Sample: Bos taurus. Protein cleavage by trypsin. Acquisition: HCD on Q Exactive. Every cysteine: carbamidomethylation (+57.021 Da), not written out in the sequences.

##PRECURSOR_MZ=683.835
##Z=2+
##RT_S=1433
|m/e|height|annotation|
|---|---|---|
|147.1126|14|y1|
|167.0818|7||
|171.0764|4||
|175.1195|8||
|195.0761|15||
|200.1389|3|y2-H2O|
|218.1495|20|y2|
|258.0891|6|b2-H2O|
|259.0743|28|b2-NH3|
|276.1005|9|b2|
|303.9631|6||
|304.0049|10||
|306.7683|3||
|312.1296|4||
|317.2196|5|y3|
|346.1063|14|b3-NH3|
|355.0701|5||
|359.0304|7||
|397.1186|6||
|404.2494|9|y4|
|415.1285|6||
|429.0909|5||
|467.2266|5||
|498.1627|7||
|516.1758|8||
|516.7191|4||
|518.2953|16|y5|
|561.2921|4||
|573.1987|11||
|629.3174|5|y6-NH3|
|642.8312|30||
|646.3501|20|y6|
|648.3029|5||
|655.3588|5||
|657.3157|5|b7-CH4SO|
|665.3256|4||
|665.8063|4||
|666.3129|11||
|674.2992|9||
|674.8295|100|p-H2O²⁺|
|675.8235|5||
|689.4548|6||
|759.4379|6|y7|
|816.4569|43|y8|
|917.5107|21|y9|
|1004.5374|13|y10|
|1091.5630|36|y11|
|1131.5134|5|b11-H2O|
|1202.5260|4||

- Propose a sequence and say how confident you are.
  1. QM(ox)SSTGLQNSVAK - 0.99

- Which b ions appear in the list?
  b2.

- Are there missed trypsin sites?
  Zero.

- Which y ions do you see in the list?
  y1, y2, y3, y4, y5, y6, y7, y8, y9, y10 and y11.

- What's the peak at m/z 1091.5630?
  Peak at m/z 1091.5630, assigned y11: the last 11 residues (SSTGLQNSVAK), charge 1+.